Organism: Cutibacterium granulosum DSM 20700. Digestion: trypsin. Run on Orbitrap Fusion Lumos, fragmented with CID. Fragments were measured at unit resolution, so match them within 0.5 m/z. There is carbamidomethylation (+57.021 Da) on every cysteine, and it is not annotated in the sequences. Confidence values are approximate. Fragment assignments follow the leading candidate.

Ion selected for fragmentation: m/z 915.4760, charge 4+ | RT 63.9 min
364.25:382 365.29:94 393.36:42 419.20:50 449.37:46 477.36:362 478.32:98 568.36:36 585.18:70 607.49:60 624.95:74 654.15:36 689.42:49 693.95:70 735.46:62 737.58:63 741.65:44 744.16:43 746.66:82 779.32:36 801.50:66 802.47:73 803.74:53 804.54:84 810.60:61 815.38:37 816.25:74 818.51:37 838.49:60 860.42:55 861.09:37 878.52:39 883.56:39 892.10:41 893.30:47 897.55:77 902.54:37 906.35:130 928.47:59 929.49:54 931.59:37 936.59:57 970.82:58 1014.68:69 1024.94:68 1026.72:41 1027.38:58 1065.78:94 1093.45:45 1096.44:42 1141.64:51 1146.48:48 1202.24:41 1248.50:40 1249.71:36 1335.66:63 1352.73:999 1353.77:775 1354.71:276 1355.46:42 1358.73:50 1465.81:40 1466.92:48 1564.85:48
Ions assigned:
838.49: y8
1248.50: y12
746.66: y14++
1024.94: y19++
1202.24: y23++
878.52: b9
970.82: b20++
Proposed peptides:
#1 GVPSDTAHIIAGHLVAASELIDENPELANAHAQAAR, probability 90%
Formula: C157H252N48O53
Calculated mass: 3657.8499 Da
Precursor mass error: +6.8 ppm
Share of listed intensity explained: 6%
Precursor neutral mass: 3657.875 Da
Residues the ladder does not order: G1-I9, I10-H13, L14-A17, S18-L20, I21-D22, E23-N24, P25-A28, N29-R36